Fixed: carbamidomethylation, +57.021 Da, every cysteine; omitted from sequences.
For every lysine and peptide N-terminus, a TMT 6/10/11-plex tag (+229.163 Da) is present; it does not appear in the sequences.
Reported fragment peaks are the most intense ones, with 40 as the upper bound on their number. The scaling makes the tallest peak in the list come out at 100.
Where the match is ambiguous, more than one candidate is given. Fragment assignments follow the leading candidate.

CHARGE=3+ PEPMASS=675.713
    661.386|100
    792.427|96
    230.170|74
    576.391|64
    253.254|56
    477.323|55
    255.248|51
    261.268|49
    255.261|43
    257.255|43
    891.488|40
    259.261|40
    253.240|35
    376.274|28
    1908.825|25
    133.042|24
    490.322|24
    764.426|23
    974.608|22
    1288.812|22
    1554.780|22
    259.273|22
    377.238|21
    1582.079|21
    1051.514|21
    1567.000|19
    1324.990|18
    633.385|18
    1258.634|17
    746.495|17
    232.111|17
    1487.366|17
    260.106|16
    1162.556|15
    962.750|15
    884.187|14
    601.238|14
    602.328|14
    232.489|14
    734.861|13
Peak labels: 133.042 (imm. C(cam)) | 230.170 (cleaved tag) | 376.274 (y1+) | 377.238 (b1+) | 477.323 (y2+) | 490.322 (b2+) | 576.391 (y3+) | 661.386 (b4+) | 746.495 (y5+) | 764.426 (a5+) | 792.427 (b5+) | 891.488 (b6+) | 974.608 (y7+)
Call: FLGNMVCVEGIVTK
Confidence: 0.99
Mods: only the fixed ones | Chemical formula: C85[13C]8H155N19[15N]2O24S2 | Calculated mass: 2024.1204 Da | Explained intensity: 47% | Bonds covered: 10 of 13 | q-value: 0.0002 | Protein's organism: Mytilus galloprovincialis

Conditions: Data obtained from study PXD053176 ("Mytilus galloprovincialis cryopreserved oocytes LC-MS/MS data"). The sample under study is from Mytilus galloprovincialis. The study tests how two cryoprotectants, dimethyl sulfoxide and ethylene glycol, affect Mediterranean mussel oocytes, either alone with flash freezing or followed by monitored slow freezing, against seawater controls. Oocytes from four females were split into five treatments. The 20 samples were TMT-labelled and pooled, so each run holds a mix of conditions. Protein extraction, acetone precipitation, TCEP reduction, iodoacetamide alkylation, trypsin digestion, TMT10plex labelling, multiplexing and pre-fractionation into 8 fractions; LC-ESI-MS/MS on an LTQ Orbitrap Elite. Sample conditions: material: oocytes; multiplexed conditions: seawater control, DMSO 1.5 M, ethylene glycol 1.5 M, each cryoprotectant with flash freezing or monitored slow freezing; fraction: 7. Digestion: trypsin. Note that the instrument was LTQ Orbitrap Elite.